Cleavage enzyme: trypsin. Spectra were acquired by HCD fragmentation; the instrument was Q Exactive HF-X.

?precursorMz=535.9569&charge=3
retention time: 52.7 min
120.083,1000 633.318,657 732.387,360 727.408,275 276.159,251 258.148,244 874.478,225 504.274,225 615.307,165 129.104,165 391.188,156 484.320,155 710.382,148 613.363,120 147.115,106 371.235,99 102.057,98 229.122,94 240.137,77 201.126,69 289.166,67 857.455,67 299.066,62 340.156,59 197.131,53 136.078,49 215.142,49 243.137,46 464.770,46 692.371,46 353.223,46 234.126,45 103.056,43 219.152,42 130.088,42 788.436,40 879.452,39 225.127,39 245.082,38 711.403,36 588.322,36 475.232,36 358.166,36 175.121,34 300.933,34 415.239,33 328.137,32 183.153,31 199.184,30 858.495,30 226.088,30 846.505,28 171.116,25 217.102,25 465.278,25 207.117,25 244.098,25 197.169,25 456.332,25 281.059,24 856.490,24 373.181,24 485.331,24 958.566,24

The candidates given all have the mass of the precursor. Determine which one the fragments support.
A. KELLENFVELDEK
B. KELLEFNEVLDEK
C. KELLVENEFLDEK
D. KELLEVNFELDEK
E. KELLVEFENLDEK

It is A, KELLENFVELDEK.

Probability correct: 0.99
Interpreted peaks: 147.115 y1 +K, 276.159 y2 +E, 391.188 y3 +D, 504.274 y4 +L, 633.318 y5 +E, 732.387 y6 +V, 879.452 y7 +F, 258.148 b2 +KE, 371.235 b3 +L, 484.320 b4 +L, 613.363 b5 +E, 727.408 b6 +N, 874.478 b7 +F, 129.104 y1-H2O, 130.088 y1-NH3, 373.181 y3-H2O, 615.307 y5-H2O, 240.137 b2-H2O, 353.223 b3-H2O, 710.382 b6-NH3, 857.455 b7-NH3, 201.126 int(VE-CO), 215.142 int(EL-CO), 225.127 int(EL-H2O), 226.088 int(EN-H2O), 229.122 int(VE), 243.137 int(EL), 244.098 int(EN), 245.082 int(DE), 340.156 int(ELD-H2O), 358.166 int(ELD), 102.057 Imm-E, 120.083 Imm-F